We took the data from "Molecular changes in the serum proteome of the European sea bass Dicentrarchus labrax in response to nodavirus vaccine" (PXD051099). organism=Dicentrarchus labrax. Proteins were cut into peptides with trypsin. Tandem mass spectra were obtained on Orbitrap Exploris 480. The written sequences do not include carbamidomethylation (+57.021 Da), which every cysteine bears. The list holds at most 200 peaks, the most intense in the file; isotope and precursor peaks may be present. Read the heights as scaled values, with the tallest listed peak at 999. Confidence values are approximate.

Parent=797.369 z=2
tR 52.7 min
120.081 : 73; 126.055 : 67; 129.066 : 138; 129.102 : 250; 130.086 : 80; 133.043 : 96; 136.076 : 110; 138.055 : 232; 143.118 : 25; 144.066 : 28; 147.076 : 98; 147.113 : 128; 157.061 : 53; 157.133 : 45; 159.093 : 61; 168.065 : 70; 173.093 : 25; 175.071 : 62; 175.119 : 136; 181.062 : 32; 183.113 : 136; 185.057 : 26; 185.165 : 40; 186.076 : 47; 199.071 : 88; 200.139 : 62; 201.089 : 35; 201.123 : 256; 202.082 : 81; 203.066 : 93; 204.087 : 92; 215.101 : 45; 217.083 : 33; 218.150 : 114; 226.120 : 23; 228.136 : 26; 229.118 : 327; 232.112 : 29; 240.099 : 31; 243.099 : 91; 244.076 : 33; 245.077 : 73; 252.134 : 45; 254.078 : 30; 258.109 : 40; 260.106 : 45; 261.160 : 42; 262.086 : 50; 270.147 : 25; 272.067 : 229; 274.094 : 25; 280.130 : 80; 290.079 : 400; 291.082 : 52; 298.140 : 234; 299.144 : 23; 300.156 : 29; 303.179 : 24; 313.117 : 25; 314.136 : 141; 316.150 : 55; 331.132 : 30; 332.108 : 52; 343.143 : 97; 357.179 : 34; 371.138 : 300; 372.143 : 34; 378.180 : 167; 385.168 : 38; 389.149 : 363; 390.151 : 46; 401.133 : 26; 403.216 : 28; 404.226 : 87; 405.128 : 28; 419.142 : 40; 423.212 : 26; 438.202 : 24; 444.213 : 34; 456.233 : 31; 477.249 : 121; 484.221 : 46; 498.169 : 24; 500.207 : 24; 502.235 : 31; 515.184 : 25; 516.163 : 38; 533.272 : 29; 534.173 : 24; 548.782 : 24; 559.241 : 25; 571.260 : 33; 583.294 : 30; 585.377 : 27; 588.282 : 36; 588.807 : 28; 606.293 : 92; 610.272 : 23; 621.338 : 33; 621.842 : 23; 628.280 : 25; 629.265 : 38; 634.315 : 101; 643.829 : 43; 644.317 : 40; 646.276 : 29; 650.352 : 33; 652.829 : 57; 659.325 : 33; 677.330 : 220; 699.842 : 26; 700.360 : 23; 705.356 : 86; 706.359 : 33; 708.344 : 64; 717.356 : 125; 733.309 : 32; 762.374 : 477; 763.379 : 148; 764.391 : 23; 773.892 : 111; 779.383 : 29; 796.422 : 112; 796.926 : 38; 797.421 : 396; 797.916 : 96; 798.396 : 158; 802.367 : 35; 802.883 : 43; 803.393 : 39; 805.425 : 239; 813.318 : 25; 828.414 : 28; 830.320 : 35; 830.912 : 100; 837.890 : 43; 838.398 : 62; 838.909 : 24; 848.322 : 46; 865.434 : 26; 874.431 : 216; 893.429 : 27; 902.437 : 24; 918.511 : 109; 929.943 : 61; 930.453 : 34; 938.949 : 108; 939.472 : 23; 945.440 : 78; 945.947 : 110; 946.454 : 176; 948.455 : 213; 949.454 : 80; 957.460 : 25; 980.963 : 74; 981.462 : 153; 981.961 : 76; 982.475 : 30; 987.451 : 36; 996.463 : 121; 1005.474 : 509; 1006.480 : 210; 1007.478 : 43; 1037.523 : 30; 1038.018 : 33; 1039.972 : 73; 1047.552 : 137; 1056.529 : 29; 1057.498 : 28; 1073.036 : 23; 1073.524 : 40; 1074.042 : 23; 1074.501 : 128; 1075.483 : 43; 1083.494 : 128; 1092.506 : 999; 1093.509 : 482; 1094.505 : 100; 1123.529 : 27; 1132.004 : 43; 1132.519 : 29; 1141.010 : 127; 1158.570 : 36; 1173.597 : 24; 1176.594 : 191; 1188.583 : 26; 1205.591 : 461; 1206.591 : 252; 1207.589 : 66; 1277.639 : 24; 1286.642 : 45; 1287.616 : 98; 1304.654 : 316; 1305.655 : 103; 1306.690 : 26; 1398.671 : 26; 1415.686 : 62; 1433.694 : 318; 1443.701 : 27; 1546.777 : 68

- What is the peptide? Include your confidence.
  ECVISGWGATETQR
Estimated confidence: 0.99
Lower-ranked matches: none found

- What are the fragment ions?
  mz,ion
129.07,internal-GA
133.04,imm(C(cam))
159.09,imm(W)
173.09,internal-AT
175.12,y1
183.11,internal-IS-H2O
201.12,internal-IS
232.11,internal-CV-CO
260.11,internal-CV
262.09,a2
272.07,b2-H2O
290.08,b2
291.08,b2 iso1
303.18,y2
371.14,b3-H2O
372.14,b3-H2O iso1
389.15,b3
390.15,b3 iso1
404.23,y3
484.22,b4-H2O
502.24,b4
533.27,y4
571.26,b5-H2O
628.28,b6-H2O
634.32,y5
643.83,y12-H2O++
644.32,y12-NH3++
652.83,y12++
705.36,y6
706.36,y6 iso1
762.37,y7
763.38,y7 iso1
948.46,y8
949.45,y8 iso1
1005.47,y9
1006.48,y9 iso1
1007.48,y9 iso2
1074.50,y10-H2O
1075.48,y10-NH3
1092.51,y10
1093.51,y10 iso1
1094.51,y10 iso2
1205.59,y11
1206.59,y11 iso1
1207.59,y11 iso2
1286.64,y12-H2O
1304.65,y12
1305.66,y12 iso1